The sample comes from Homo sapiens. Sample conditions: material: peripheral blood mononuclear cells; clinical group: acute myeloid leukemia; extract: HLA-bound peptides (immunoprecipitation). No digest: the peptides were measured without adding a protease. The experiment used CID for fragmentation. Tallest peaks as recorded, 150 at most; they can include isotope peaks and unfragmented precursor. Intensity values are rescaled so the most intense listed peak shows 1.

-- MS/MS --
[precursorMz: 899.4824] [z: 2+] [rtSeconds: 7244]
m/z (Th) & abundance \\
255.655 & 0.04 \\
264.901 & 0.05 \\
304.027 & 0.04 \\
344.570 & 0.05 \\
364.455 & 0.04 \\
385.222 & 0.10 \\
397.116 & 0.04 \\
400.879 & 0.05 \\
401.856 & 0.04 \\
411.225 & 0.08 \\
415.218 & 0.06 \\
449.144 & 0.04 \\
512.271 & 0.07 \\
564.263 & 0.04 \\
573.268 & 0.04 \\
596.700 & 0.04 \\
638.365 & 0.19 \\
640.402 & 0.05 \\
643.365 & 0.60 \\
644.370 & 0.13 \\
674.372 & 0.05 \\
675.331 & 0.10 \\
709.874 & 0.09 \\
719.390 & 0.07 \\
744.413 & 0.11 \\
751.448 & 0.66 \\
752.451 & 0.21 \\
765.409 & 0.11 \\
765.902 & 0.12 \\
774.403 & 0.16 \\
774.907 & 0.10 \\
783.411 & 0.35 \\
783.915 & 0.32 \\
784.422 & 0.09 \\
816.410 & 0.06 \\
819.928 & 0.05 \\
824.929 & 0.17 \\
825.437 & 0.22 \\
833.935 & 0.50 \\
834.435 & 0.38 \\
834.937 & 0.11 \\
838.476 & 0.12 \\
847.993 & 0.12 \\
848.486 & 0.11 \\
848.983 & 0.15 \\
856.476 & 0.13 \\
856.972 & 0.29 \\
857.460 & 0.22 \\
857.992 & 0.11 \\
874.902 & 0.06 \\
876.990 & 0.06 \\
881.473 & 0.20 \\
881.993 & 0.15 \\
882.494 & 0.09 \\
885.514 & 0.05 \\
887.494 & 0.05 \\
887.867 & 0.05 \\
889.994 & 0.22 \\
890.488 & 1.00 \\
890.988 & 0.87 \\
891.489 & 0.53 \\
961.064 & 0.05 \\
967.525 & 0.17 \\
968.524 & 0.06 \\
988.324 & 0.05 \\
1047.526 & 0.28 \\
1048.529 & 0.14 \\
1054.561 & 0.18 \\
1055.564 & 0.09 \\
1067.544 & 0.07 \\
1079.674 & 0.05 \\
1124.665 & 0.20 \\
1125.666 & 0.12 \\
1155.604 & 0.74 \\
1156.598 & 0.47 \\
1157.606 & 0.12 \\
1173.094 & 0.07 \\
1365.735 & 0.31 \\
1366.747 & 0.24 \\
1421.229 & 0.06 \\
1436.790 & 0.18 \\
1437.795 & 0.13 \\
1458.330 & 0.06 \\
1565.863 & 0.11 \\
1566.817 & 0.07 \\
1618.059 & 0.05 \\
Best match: RIDGPVISESTPIAETI
ID confidence: 99%
Modified residues: none | Molecular formula: C78H132N20O28 | Calculated mass: 1796.9520 Da | Precursor error: -1.0 ppm | Share of listed intensity explained: 72% | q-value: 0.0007 | From protein: Lamina-associated polypeptide 2, isoforms beta/gamma (TMPO, P42167) | Location: 269-285 | Species: Homo sapiens | Measured neutral mass: 1796.950 Da | Residues whose order the peaks leave open: R1-D3, G4-V6, P12-I13
Ions assigned: {"643.365": "y6", "744.413": "y7", "1047.526": "y10", "385.222": "b3", "638.365": "b6", "751.448": "b7", "838.476": "b8", "967.525": "b9", "1054.561": "b10", "1155.604": "b11", "1365.735": "b13", "1436.790": "b14", "783.411": "b15++", "833.935": "b16++", "415.218": "y4-H2O", "411.225": "b8-NH3++", "674.372": "b13-H2O++", "709.874": "b14-H2O++", "774.403": "b15-H2O++", "824.929": "b16-H2O++", "825.437": "b16-NH3++", "890.488": "parent-H2O++", "512.271": "internal PIAET", "644.370": "y6 isotope", "752.451": "b7 isotope", "774.907": "b15-H2O++ isotope", "783.915": "b15++ isotope", "784.422": "b15++ 2nd isotope", "834.435": "b16++ isotope", "834.937": "b16++ 2nd isotope", "890.988": "parent-H2O++ isotope", "891.489": "parent-H2O++ 2nd isotope", "968.524": "b9 isotope", "1048.529": "y10 isotope", "1055.564": "b10 isotope", "1156.598": "b11 isotope", "1157.606": "b11 2nd isotope", "1366.747": "b13 isotope", "1437.795": "b14 isotope"}